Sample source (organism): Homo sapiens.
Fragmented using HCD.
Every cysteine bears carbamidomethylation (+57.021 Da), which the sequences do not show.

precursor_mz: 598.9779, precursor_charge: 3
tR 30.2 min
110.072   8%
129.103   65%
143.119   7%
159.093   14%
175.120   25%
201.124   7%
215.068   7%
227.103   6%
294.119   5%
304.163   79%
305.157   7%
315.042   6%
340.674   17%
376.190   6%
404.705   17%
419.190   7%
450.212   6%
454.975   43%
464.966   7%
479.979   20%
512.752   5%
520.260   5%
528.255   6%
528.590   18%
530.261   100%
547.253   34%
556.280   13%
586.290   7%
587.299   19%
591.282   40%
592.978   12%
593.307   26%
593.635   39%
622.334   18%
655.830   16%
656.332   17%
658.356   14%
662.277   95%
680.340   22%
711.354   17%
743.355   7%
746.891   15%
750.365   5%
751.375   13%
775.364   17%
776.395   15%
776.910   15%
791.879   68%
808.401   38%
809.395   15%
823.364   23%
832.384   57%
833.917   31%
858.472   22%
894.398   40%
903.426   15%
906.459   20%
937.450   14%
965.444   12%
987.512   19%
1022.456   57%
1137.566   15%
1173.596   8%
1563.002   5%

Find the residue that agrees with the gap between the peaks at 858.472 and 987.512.
For a gap of 129.040, the match is glutamate (E), with residue mass 129.043.

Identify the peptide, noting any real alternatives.
1) KDIQHWESLKPEER	99%

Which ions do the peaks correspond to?
imm(H) = 110.07, imm(W) = 159.09, y1 = 175.12, b2-NH3 = 227.10, y2 = 304.16, b6++ = 404.71, b8++ = 512.75, y4 = 530.26, y13+++ = 556.28, y9++ = 587.30, p-H2O+++ = 592.98, p-NH3+++ = 593.31, b5 = 622.33, y10++ = 655.83, y10++ iso1 = 656.33, y5 = 658.36, y11-NH3++ = 711.35, y12++ = 776.40, y13++ = 833.92, y7 = 858.47, b7 = 937.45, y8 = 987.51, b9 = 1137.57, y9 = 1173.60